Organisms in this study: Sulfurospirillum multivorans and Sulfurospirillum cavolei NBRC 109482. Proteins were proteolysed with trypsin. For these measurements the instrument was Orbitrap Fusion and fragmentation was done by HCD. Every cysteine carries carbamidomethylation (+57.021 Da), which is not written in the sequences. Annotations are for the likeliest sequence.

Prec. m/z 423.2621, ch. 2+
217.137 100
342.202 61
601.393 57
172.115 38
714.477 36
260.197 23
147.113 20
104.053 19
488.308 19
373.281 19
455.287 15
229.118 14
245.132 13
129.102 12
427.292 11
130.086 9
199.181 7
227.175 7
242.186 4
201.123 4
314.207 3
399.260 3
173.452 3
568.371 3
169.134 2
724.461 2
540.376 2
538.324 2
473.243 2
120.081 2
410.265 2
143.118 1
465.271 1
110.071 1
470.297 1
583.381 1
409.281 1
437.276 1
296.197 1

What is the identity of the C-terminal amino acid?
That is lysine (K).

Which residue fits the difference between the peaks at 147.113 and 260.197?
A gap of 113.084 fits leucine or isoleucine (L/I), residue mass 113.084.

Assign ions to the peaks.
a2: 217.14
int LLD: 342.20
y5: 601.39
y6: 714.48
y2: 260.20
y1: 147.11
Imm-M: 104.05
y4: 488.31
y3: 373.28
int LLDL: 455.29
int LD: 229.12
b2: 245.13
y1-18: 129.10
y1-17: 130.09
int LL-28: 199.18
int LL: 227.18
y2-18: 242.19
int LD-28: 201.12
b4: 473.24
y4-18: 470.30
y5-18: 583.38

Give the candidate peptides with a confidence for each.
1. MLLDLLK: 0.99